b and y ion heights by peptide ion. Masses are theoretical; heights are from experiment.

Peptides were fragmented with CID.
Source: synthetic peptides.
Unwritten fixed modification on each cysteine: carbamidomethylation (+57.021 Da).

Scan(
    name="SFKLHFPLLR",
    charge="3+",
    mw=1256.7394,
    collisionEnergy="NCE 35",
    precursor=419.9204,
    Mz=[175.1190,201.1472,235.1077,249.6736,288.2030,307.1765,323.2078,363.2027,380.7107,391.7372,401.2871,429.2371,448.2793,476.2867,485.7791,498.3398,512.3267,542.3211,585.8610,613.3456,645.4083,760.4141,782.4672,895.5512,970.5509],
    RelativeIntensity=[2,1,9,35,5,10,25,1,51,4,9,1,5,1,1,100,36,1,3,33,6,9,1,1,1],
    assignment=["y1","y3^2","b2","y4^2","y2","b5^2","y5^2","b3","b6^2","y6^2","y3","b7^2","y7^2","b4","b8^2","y4","y8^2","b9^2","y9^2","b5","y5","b6","y6","y7","b8"]
)

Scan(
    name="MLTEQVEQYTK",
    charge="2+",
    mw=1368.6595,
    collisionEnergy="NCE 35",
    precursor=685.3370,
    Mz=[245.1318,248.1605,346.1795,384.2003,411.2238,448.2296,475.2221,539.2824,563.2748,603.2807,619.8168,668.3250,702.3491,767.3934,831.3917,895.4520,959.4503,1024.4945,1122.5135,1125.5422,1223.5613,1238.6263],
    RelativeIntensity=[17,10,10,1,34,2,12,40,55,18,14,86,20,48,20,49,23,35,20,100,37,4],
    assignment=["b2","y2","b3","y6^2","y3","y7^2","b4","y4","y9^2","b5","y10^2","y5","b6","y6","b7","y7","b8","y8","b9","y9","b10","y10"]
)

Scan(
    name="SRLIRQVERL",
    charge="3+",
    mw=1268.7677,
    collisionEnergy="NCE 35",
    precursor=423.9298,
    Mz=[132.1019,179.1159,209.1264,235.6579,244.1404,258.6606,288.2030,322.6899,357.2245,377.7378,400.7405,417.2456,427.2720,457.2825,470.3085,491.7932,513.8246,516.3140,591.8751,626.4097,644.3726,754.4683,800.4737,853.5366,913.5578,982.5792,1026.6418],
    RelativeIntensity=[3,1,4,1,14,1,23,3,18,10,34,13,10,44,26,100,82,26,1,12,26,1,1,1,1,1,1],
    assignment=["y1","b3^2","y3^2","b4^2","b2","y4^2","y2","y5^2","b3","b6^2","y6^2","y3","b7^2","y7^2","b4","b8^2","y8^2","y4","y9^2","b5","y5","b6","y6","b7","y7","b8","y8"]
)

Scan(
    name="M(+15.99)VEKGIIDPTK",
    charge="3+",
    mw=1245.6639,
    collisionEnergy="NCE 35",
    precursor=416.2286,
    Mz=[147.1128,173.1103,230.6237,247.1111,248.1605,252.6280,281.1387,287.1658,337.6807,343.7078,345.2133,372.2185,376.1537,394.2227,436.2660,451.7362,460.2402,500.7873,504.2487,550.3215,550.7864,561.2701,573.3243,674.3542,686.4083,743.4298,787.4382,871.5247,902.4652,999.5179,1000.5673],
    RelativeIntensity=[5,5,8,9,3,1,1,25,17,4,100,4,4,12,5,70,48,62,4,27,27,13,57,29,2,3,2,1,1,1,1],
    assignment=["y1","y3^2","y4^2","b2","y2","b4^2","b5^2","y5^2","b6^2","y6^2","y3","y7^2","b3","b7^2","y8^2","b8^2","y4","y9^2","b4","y10^2","b10^2","b5","y5","b6","y6","y7","b7","y8","b8","b9","y9"]
)

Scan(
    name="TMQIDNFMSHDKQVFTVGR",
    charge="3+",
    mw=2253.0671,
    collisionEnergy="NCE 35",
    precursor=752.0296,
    Mz=[232.1404,233.0954,290.1661,331.2088,361.1540,432.2565,467.7771,474.2381,525.2905,579.3250,589.2650,593.8200,603.2575,637.3360,660.7710,678.3933,702.8563,703.3079,724.8185,776.3904,788.8478,806.4519,833.4119,838.3820,850.3763,890.9254,911.9162,934.5469,947.4674,1011.9742,1040.4850,1049.5739,1068.4489,1077.0170,1186.6327,1273.6648,1320.5348,1404.7052,1448.6296,1551.7737],
    RelativeIntensity=[1,2,1,2,7,5,5,5,3,15,4,7,3,14,5,13,13,12,12,7,5,9,23,9,3,67,5,5,82,100,9,4,2,2,1,1,3,1,1,1],
    assignment=["y2","b2","y5^2","y3","b3","y4","y8^2","b4","y9^2","y5","b5","y10^2","b10^2","y11^2","b11^2","y6","y12^2","b6","b12^2","y13^2","b13^2","y7","y14^2","b14^2","b7","y15^2","b15^2","y8","y16^2","b17^2","b18^2","y9","b9","y18^2","y10","y11","b11","y12","b12","y13"]
)

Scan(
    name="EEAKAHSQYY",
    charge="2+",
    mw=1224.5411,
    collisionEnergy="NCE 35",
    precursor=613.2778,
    Mz=[182.0812,259.0925,265.1345,330.1296,345.1445,377.1799,441.2092,448.7167,458.2245,473.2031,484.2352,522.7409,529.2617,548.7565,560.2351,666.3206,697.2940,753.3526,768.3311,881.4112,896.4261,967.4632,1044.4745],
    RelativeIntensity=[5,8,1,4,88,1,11,6,11,8,67,100,8,15,36,48,24,12,27,54,13,28,4],
    assignment=["y1","b2","b5^2","b3","y2","b7^2","b8^2","y7^2","b4","y3","y8^2","b9^2","b5","y9^2","y4","b6","y5","b7","y6","b8","y7","y8","b9"]
)

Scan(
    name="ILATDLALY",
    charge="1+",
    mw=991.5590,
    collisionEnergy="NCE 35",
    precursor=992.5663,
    Mz=[295.1652,298.2125,366.2024,399.2602,479.2864,514.2871,594.3134,627.3712,695.3610,698.4083,766.3981,811.4924,879.4822],
    RelativeIntensity=[1,1,1,1,1,9,1,14,4,86,12,100,1],
    assignment=["y2","b3","y3","b4","y4","b5","y5","b6","y6","b7","y7","b8","y8"]
)

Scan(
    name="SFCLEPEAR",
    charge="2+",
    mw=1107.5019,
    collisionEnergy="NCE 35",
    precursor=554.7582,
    Mz=[175.1190,235.1077,236.6293,246.1561,375.1987,395.1384,437.7080,472.2514,508.2224,511.2422,601.2940,637.2650,714.3781,734.3178,863.3604,874.4088,934.3975],
    RelativeIntensity=[1,8,1,4,1,20,100,72,16,2,39,37,40,1,2,32,2],
    assignment=["y1","b2","y4^2","y2","y3","b3","y7^2","y4","b4","y8^2","y5","b5","y6","b6","b7","y7","b8"]
)